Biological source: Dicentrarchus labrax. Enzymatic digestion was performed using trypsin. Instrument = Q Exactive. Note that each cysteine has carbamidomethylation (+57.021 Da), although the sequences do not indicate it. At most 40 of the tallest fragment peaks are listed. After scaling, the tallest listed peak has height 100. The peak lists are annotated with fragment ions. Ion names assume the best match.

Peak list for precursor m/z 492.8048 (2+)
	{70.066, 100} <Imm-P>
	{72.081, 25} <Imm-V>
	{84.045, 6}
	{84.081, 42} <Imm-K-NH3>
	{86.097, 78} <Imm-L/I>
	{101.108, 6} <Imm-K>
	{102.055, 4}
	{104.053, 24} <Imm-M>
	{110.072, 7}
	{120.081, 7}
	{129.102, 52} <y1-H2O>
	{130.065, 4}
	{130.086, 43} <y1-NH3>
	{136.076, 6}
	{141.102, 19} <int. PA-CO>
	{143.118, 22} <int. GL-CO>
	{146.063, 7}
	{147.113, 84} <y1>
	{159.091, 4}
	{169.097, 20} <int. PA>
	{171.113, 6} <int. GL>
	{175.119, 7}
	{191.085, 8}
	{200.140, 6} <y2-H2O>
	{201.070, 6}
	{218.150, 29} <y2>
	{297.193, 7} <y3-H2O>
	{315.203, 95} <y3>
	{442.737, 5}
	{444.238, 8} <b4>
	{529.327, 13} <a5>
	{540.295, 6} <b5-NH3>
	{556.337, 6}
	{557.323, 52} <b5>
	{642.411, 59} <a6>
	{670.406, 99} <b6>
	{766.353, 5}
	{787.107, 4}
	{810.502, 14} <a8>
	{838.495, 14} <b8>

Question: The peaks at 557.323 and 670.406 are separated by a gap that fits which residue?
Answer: A gap of 113.083 fits leucine or isoleucine (L/I), residue mass 113.084.

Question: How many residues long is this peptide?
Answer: Its length is 9 residues.

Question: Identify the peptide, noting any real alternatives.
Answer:
  RVMGLLPAK - 99%